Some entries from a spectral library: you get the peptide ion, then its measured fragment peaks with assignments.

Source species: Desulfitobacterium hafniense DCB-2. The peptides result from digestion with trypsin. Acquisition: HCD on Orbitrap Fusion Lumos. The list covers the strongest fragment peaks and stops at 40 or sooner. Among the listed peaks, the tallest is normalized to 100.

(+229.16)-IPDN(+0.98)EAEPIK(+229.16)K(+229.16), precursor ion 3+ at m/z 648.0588
175.120 10
176.161 6
188.161 5
213.088 6 PD internal
230.172 100 whole tag
315.262 37 a1
331.220 6
343.257 40 b1
376.279 19 y1
388.242 7
459.281 6
472.343 28 y4++
477.327 7
535.251 5
541.359 7
555.338 10 b3
572.383 5 y6++
584.365 8
606.371 8
636.299 5
636.905 20 y7++
637.406 22 y7++ M+1
670.366 17 b4
675.357 28
694.419 18 y8++
733.540 5 y2
753.439 6
785.552 9
786.550 11
800.460 26 y10++
800.961 38 y10++ M+1
893.021 13
943.677 18 y4
999.490 6 b7
1115.675 8
1136.639 6
1137.640 6
1230.702 6
1441.783 5
1442.784 10
Match confidence: 99%